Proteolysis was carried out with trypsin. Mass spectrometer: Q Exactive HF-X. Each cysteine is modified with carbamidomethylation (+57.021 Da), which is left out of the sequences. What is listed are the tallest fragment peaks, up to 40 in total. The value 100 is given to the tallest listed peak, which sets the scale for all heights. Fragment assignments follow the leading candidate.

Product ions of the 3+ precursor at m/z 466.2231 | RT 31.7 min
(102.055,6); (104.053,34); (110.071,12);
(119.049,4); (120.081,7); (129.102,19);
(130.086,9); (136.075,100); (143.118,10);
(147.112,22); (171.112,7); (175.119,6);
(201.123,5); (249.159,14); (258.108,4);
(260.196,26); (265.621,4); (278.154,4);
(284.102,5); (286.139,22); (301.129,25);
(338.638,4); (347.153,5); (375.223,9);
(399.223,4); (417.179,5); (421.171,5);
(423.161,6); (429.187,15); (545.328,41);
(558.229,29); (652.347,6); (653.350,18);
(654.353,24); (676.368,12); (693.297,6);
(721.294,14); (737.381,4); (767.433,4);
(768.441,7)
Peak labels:
147.11: y1
260.20: y2
375.22: y3
545.33: y5
676.37: y6
301.13: b2
429.19: b3
558.23: b4
721.29: b5
129.10: y1-18
130.09: y1-17
693.30: a5
143.12: int. GL-28
171.11: int. GL
258.11: int. QE
286.14: int. GLD
399.22: int. GLDL
417.18: int. MGLD
421.17: int. QEY
102.06: E immonium
104.05: M immonium
110.07: H immonium
136.08: Y immonium
Candidate peptides:
1) YHQEYMGLDLK (prob. 0.99)
Mods: none; Monoisotopic mass: 1395.6493 Da; Precursor mass error: -1.3 ppm; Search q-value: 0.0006; Precursor neutral mass: 1395.647 Da